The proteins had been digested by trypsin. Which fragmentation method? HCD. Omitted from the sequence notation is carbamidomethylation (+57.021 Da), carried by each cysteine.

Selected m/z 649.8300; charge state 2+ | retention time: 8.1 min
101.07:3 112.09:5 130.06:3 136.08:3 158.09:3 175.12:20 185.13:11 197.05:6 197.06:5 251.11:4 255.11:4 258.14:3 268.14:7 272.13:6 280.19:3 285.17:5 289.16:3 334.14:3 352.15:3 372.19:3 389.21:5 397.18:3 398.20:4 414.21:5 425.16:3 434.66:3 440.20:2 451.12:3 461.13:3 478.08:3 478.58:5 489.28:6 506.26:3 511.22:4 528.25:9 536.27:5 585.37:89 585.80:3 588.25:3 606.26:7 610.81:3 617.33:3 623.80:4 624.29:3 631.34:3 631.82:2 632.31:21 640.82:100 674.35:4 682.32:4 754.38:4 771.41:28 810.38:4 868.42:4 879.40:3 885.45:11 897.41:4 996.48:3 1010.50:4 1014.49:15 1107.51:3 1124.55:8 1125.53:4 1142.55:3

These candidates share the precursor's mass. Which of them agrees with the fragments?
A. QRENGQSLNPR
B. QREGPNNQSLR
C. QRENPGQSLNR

Best fit: C
Looking at matched b and y ions, we get 9 for A, 9 for B and 17 for C.

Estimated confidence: very strong
Annotation:
* 175.12 = y(1)+
* 289.16 = y(2)+
* 489.28 = y(4)+
* 617.33 = y(5)+
* 674.35 = y(6)+
* 771.41 = y(7)+
* 885.45 = y(8)+
* 1014.49 = y(9)+
* 585.80 = y(10)++
* 285.17 = b(2)+
* 414.21 = b(3)+
* 528.25 = b(4)+
* 682.32 = b(6)+
* 810.38 = b(7)+
* 897.41 = b(8)+
* 1010.50 = b(9)+
* 1124.55 = b(10)+
* 158.09 = y(1)-NH3+
* 272.13 = y(2)-NH3+
* 754.38 = y(7)-NH3+
* 868.42 = y(8)-NH3+
* 996.48 = y(9)-H2O+
* 268.14 = b(2)-NH3+
* 397.18 = b(3)-NH3+
* 511.22 = b(4)-NH3+
* 879.40 = b(8)-H2O+
* 440.20 = b(8)-H2O++
* 1107.51 = b(10)-NH3+
* 101.07 = a(1)+
* 640.82 = precursor-H2O++
* 112.09 = imm R-NH3